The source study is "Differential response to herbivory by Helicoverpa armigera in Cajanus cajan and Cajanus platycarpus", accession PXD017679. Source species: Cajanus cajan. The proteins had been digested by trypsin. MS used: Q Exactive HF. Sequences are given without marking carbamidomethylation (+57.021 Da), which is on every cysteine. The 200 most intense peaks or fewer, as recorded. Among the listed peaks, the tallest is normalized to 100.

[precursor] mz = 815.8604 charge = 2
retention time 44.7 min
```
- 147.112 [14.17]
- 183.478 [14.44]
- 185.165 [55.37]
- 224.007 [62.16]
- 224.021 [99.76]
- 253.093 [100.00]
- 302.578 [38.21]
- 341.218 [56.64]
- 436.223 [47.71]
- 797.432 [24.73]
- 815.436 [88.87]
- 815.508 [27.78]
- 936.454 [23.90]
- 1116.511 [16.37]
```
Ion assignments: b2 (253.093), y4 (436.223), y9 (936.454), y1 (147.112)
Suggested sequence: DHQDAQSAINDMTGK
Confidence in the match: 90%
Molecular formula: C64H103N21O27S; Theoretical neutral mass: 1629.7053 Da; Error: +0.6 ppm; Explained intensity: 28%; Source protein: Nucleolysin TIAR (KK1_041553, A0A151R3U3); Position in protein: 190-204